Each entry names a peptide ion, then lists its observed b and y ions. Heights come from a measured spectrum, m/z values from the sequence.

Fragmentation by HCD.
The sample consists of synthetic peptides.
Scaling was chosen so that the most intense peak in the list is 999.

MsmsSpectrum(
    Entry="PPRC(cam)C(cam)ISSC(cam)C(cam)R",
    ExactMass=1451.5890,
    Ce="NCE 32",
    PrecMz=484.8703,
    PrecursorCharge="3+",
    data=[(175.119,50,"y1"),(335.150,20,"y2"),(336.141,80,"b5^2"),(392.683,20,"b6^2"),(436.199,20,"b7^2"),(495.180,40,"y3"),(582.212,100,"y4"),(629.749,30,"y9^2"),(669.244,210,"y5"),(671.275,30,"b5"),(678.275,999,"y10^2"),(782.328,20,"y6"),(1102.390,10,"y8")]
)

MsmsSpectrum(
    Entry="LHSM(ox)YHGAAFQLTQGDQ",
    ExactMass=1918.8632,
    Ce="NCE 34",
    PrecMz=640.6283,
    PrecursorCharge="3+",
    data=[(147.076,999,"y1"),(251.150,619,"b2"),(262.103,300,"y2"),(319.125,120,"y3"),(338.182,50,"b3"),(393.174,50,"b6^2"),(421.684,110,"b7^2"),(447.183,80,"y4"),(457.203,220,"b8^2"),(485.218,30,"b4"),(492.721,549,"b9^2"),(548.231,40,"y5"),(566.256,290,"b10^2"),(630.285,430,"b11^2"),(648.281,40,"b5"),(686.827,50,"b12^2"),(737.351,20,"b13^2"),(785.340,50,"b6"),(842.361,20,"b7"),(913.398,50,"b8"),(984.436,80,"b9"),(1131.504,100,"b10"),(1259.563,50,"b11"),(1372.647,10,"b12")]
)

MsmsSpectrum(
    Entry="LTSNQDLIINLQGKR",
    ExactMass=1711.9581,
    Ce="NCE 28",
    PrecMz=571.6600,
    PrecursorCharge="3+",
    data=[(175.119,20,"y1"),(215.139,190,"b2"),(358.214,20,"y6^2"),(360.235,40,"y3"),(414.756,60,"y7^2"),(471.298,60,"y8^2"),(488.294,60,"y4"),(527.840,50,"y9^2"),(585.354,100,"y10^2"),(601.378,40,"y5"),(649.383,110,"y11^2"),(659.299,30,"b6"),(706.404,160,"y12^2"),(715.421,150,"y6"),(749.920,999,"y13^2"),(772.384,30,"b7"),(800.444,430,"y14^2"),(828.505,160,"y7"),(885.468,20,"b8"),(941.589,80,"y8"),(1054.673,30,"y9"),(1169.700,30,"y10")]
)

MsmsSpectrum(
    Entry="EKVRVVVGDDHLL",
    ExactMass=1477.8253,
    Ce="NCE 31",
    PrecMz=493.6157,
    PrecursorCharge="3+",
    data=[(245.186,200,"y2"),(611.351,599,"y11^2"),(617.831,400,"b11^2"),(669.320,999,"y6"),(711.451,200,"b6"),(768.389,799,"y7")]
)

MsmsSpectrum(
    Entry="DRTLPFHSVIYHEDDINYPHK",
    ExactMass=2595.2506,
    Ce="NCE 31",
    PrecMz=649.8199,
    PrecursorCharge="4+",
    data=[(147.113,521,"y1"),(284.172,87,"y2"),(292.164,87,"b5^2"),(381.224,434,"y3"),(434.227,391,"b7^2"),(477.743,434,"b8^2"),(486.267,391,"b4"),(527.277,304,"b9^2"),(532.604,87,"b13^3"),(544.288,87,"y4"),(570.946,87,"b14^3"),(583.819,348,"b10^2"),(609.288,565,"b15^3"),(622.964,174,"y15^3"),(634.289,261,"y10^2"),(658.331,261,"y5"),(665.351,261,"b11^2"),(684.997,217,"b17^3"),(715.820,174,"y11^2"),(730.388,999,"b6"),(771.415,261,"y6"),(772.362,87,"y12^2"),(821.897,130,"y13^2"),(865.413,434,"y14^2"),(886.442,130,"y7"),(1001.469,304,"y8"),(1026.992,87,"b17^2"),(1130.511,217,"y9")]
)

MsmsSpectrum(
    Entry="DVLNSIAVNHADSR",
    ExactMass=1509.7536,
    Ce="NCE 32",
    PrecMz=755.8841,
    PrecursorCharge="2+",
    data=[(175.119,40,"y1"),(215.103,549,"b2"),(262.151,719,"y2"),(328.187,200,"b3"),(377.178,60,"y3"),(399.696,20,"y7^2"),(435.215,50,"y8^2"),(442.230,90,"b4"),(448.215,100,"y4"),(491.757,60,"y9^2"),(529.262,160,"b5"),(535.273,80,"y10^2"),(585.274,180,"y5"),(592.294,150,"y11^2"),(642.346,20,"b6"),(648.836,190,"y12^2"),(698.371,20,"y13^2"),(699.317,420,"y6"),(713.383,40,"b7"),(798.385,400,"y7"),(869.422,999,"y8"),(982.506,290,"y9"),(1063.553,20,"b10"),(1069.538,360,"y10"),(1134.590,10,"b11"),(1183.581,360,"y11"),(1249.617,70,"b12"),(1296.666,70,"y12")]
)

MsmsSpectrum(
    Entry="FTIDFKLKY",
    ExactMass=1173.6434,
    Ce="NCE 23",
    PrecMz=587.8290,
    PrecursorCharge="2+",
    data=[(182.081,999,"y1"),(249.123,689,"b2"),(310.176,190,"y2"),(423.260,70,"y3"),(463.771,490,"y7^2"),(477.234,180,"b4"),(497.292,609,"b8^2"),(514.295,300,"y8^2"),(551.355,130,"y4"),(698.424,270,"y5"),(752.398,80,"b6"),(813.451,490,"y6"),(865.482,200,"b7"),(926.535,829,"y7"),(1027.582,140,"y8")]
)

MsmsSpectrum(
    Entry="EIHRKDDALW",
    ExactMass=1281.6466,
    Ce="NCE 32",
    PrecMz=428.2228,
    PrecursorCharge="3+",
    data=[(205.097,999,"y1"),(243.134,52,"b2"),(318.181,42,"y2"),(380.193,114,"b3"),(390.212,31,"b6^2"),(447.725,281,"b7^2"),(452.238,73,"y7^2"),(483.244,312,"b8^2"),(536.294,94,"b4"),(539.786,177,"b9^2"),(664.389,42,"b5"),(779.416,94,"b6"),(894.443,281,"b7"),(965.480,198,"b8")]
)

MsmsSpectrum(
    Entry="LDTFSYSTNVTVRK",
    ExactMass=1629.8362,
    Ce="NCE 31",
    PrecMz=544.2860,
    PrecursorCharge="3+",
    data=[(147.113,150,"y1"),(229.118,659,"b2"),(303.214,140,"y2"),(330.166,150,"b3"),(358.724,50,"y6^2"),(402.282,150,"y3"),(409.248,100,"y7^2"),(452.764,210,"y8^2"),(503.330,719,"y4"),(534.296,280,"y9^2"),(577.812,849,"y10^2"),(602.398,280,"y5"),(651.346,490,"y11^2"),(701.870,559,"y12^2"),(716.441,400,"y6"),(759.383,420,"y13^2"),(817.489,420,"y7"),(904.521,999,"y8"),(1067.584,370,"y9"),(1154.616,529,"y10"),(1301.685,30,"y11")]
)